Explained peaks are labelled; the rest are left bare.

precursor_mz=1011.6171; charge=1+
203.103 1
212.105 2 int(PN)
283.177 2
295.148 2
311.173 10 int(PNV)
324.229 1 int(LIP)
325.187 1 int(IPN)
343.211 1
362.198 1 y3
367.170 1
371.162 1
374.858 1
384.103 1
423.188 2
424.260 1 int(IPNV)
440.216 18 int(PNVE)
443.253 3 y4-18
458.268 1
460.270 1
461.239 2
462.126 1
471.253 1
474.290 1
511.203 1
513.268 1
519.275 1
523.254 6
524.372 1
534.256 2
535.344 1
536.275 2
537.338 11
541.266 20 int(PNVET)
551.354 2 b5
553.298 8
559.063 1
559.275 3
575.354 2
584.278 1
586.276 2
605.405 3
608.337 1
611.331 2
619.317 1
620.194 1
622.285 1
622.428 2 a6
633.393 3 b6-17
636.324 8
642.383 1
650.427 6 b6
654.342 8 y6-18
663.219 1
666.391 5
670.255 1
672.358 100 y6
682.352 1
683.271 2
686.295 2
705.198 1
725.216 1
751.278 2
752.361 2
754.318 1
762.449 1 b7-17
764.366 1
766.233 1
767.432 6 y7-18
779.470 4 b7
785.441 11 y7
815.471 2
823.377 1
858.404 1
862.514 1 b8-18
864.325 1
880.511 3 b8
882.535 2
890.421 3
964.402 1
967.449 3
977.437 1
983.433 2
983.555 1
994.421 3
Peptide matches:
- ILIPNVETI, probability 0.99
Theoretical neutral mass: 1010.6012 Da; Precursor mass error: +8.5 ppm; Measured neutral mass: 1010.610 Da; Order not fixed by the main ion series: P4-N5

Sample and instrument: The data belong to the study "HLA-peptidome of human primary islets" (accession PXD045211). Species sampled: Homo sapiens. Sample details: material: pancreatic islets; clinical group: non-diabetic donor; treatment: none (untreated); extract: HLA class I-bound peptides (W6/32 immunoprecipitation). These are peptides measured without any protease digest. Run on timsTOF SCP.